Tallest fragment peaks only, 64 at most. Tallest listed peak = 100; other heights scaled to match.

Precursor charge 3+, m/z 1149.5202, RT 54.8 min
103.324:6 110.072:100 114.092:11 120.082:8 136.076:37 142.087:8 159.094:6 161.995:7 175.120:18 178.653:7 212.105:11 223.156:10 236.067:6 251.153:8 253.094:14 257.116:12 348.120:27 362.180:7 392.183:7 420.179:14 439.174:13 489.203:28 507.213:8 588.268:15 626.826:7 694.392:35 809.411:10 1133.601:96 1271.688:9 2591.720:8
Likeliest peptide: (ac)-VDYSVWDHIEVSDDEDETHPNIDTASLFR [90%]
Elemental formula: C150H216N38O56 | Calculated monoisotopic mass: 3445.5222 Da | Precursor mass error: +4.8 ppm | Bonds covered: 7 of 28 | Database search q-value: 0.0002 | Protein's organism: Mus musculus | Neutral mass: 3445.539 Da | Residues the ladder does not order: V5-H19, P20-D23, T24-F28
Fragment assignments:
110.072: H immonium
1133.601: y10
136.076: Y immonium
694.392: y6
489.203: b4-H2O
175.120: y1
588.268: b5-H2O
253.094: int(DH)
420.179: b3
439.174: int(WDH)
257.116: b2
114.092: a1
212.105: int(PN)
223.156: int(HI-CO)
120.082: F immonium
507.213: b4
251.153: int(HI)
142.087: b1
626.826: y11-H2O++
392.183: a3
159.094: W immonium

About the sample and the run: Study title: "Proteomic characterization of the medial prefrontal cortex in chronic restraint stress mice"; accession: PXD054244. The biological material was derived from Mus musculus. Recorded for this sample: material: medial prefrontal cortex. The digesting enzyme was trypsin. The instrument was Orbitrap Fusion Lumos.